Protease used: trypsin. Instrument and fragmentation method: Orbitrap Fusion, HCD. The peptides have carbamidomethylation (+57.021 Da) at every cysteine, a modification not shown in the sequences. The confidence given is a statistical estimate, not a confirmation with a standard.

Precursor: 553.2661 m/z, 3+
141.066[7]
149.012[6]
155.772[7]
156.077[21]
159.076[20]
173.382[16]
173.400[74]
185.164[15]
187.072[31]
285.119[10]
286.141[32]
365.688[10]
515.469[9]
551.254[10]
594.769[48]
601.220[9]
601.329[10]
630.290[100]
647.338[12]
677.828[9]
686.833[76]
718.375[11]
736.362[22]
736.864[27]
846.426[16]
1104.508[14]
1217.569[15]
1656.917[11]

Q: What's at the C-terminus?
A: Histidine, written H.

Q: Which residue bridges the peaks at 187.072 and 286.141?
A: Observed 99.069, residue mass 99.068, matched to valine (V).

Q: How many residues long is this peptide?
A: Peptide length = 15 residues.

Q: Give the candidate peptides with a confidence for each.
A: GEVIASTFDRPAEEH
Chance of being right: 0.99
Other candidates: n/a

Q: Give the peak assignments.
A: 630.290 y11^2 | 686.833 y12^2 | 594.769 y10^2 | 286.141 b3 | 187.072 b2 | 736.864 y13^2 isotope | 736.362 y13^2 | 156.077 y1 | 159.076 a2 | 551.254 y9^2 | 285.119 y2 | 677.828 y12-H2O^2

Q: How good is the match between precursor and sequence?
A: From the calculated m/z, 553.2654, an error of +1.3 ppm follows.

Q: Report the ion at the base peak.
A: The peak at m/z 630.290 is the ion y11^2, which here means the last 11 residues (ASTFDRPAEEH), charge 2+.

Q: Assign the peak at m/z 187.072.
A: The peak at m/z 187.072 belongs to b2, i.e. the first 2 residues (GE), charge 1+.

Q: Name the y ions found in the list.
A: y1, y2, y9, y10, y11, y12 and y13.